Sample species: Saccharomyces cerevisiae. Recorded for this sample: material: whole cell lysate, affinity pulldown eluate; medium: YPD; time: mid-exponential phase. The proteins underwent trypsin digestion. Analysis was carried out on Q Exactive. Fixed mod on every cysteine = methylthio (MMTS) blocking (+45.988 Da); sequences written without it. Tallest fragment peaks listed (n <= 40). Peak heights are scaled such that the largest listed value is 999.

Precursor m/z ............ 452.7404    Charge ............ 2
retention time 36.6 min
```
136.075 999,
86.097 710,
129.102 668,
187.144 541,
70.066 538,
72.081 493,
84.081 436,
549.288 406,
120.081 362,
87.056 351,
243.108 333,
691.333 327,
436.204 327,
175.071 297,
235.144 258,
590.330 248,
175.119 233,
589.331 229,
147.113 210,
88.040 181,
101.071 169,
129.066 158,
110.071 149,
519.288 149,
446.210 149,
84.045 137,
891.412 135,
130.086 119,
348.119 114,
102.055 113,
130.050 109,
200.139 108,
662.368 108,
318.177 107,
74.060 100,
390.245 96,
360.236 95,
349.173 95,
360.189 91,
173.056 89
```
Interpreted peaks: 147.113 (y1) | 349.173 (y3) | 436.204 (y4) | 549.288 (y5) | 662.368 (y6) | 129.066 (b2) | 243.108 (b3) | 129.102 (y1-H2O) | 130.086 (y1-NH3) | 101.071 (a2) | 84.081 (imm. K-NH3) | 86.097 (imm. L/I) | 87.056 (imm. N) | 88.040 (imm. D)
Match: AGNIISSDK - 99%
Modifications: none | Molecular formula: C37H65N11O15 | Mass error: +0.1 ppm | Cleavages seen: 6 of 8 | Source protein: Mediator of RNA polymerase II transcription subunit 16 (SIN4, P32259) | Protein positions: 935-943 | Precursor neutral mass: 903.466 Da | Residues the ladder does not order: A1-G2, S7-D8